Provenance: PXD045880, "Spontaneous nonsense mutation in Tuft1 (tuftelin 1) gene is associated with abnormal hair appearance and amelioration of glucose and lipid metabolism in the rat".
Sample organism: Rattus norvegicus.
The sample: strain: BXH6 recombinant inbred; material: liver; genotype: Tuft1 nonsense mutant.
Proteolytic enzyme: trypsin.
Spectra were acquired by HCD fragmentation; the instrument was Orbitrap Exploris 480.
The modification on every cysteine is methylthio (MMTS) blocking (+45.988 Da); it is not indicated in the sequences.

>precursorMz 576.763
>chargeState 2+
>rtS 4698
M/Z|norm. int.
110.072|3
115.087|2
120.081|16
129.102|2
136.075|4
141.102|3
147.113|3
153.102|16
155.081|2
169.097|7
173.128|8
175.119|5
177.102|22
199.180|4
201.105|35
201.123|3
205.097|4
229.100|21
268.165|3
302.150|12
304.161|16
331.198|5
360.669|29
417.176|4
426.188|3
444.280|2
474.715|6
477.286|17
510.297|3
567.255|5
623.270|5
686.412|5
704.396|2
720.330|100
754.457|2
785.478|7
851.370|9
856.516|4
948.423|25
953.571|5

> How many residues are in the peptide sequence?
Residue count: 10.

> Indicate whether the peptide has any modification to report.
No reportable modification.

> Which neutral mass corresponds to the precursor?
1151.511 Da, where the mass equals 2 times (m/z − 1.00728).

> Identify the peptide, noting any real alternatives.
GFPMPGFDER
Confidence: confident, 99%

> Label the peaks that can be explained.
immonium F (120.081); int PG (155.081); y1 (175.119); a2 (177.102); int PM-CO (201.105); b2 (205.097); int PM (229.100); b3 (302.150); y2 (304.161); y6++ (360.669); int PGFD (417.176); y7++ (426.188); y8++ (474.715); y6 (720.330); y7 (851.370); y8 (948.423)

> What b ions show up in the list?
b2 and b3.